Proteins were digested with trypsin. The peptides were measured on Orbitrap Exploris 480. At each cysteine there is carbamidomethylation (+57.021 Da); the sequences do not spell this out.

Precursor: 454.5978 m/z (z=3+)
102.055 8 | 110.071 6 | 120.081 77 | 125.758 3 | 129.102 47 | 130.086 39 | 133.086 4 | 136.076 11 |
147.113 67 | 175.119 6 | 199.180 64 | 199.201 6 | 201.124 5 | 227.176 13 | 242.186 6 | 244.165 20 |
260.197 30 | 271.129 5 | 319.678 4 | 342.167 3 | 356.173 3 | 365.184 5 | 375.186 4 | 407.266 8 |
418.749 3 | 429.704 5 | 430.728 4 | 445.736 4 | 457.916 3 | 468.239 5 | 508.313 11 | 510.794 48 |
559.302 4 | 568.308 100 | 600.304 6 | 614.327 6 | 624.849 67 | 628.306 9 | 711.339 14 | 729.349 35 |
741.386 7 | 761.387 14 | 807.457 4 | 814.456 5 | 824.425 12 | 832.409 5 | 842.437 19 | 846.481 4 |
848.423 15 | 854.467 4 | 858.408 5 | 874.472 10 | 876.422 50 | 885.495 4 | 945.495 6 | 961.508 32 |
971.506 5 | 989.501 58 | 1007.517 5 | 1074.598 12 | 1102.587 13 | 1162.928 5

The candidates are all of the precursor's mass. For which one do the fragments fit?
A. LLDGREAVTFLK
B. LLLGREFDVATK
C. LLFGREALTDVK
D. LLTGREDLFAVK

A - LLDGREAVTFLK. Compare the matched b and y ions: 11 for A, 4 for B, 4 for C and 4 for D.

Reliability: near certain, 99%
Fragment ions: imm(E) at 102.06, imm(F) at 120.08, y1-H2O at 129.10, y1-NH3 at 130.09, y1 at 147.11, a2 at 199.18, int VT at 201.12, b2 at 227.18, y2-H2O at 242.19, y2 at 260.20, y3 at 407.27, y4 at 508.31, y9²⁺ at 510.79, y10-H2O²⁺ at 559.30, y10²⁺ at 568.31, y11²⁺ at 624.85, y7 at 807.46, b8 at 854.47, a10 at 1074.60, b10 at 1102.59